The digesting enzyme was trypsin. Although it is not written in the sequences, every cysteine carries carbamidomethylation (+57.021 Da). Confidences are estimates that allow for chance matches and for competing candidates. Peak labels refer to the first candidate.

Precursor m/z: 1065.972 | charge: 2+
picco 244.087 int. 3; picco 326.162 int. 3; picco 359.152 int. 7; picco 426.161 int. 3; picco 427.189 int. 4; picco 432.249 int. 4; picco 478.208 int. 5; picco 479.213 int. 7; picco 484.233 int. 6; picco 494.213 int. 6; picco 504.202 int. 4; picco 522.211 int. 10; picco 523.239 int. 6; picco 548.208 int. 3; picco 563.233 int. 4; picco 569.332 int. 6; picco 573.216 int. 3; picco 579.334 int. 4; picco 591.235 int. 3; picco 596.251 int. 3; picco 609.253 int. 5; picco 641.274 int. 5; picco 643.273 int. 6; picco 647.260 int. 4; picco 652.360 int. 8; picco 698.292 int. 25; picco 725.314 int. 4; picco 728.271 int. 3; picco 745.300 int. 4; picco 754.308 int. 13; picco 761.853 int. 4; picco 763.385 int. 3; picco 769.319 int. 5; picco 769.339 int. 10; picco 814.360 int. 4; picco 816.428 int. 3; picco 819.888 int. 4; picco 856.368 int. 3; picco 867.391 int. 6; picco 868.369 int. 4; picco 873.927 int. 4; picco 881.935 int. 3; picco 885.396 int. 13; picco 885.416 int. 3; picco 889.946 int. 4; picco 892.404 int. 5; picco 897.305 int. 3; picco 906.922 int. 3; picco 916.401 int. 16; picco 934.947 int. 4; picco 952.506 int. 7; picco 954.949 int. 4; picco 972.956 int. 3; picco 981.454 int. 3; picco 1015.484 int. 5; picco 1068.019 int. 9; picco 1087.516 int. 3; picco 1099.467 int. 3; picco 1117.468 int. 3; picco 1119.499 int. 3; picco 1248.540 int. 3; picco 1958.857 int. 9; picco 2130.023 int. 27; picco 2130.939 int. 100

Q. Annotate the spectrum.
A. b4 = 359.15, y4 = 478.21, b5-18 = 504.20, b5 = 522.21, b6-18 = 591.24, b6 = 609.25, y5 = 641.27, y6 = 698.29, b7-18 = 754.31, y13^2+ = 761.85, y7 = 769.34, b8-18 = 867.39, b8 = 885.40, y8 = 916.40, y9 = 1015.48, y17 = 1958.86, precursor = 2130.94

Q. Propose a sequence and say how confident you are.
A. TAADYSYLCAVFAGYDDTK
Reliability: high, 99%
Competing matches: -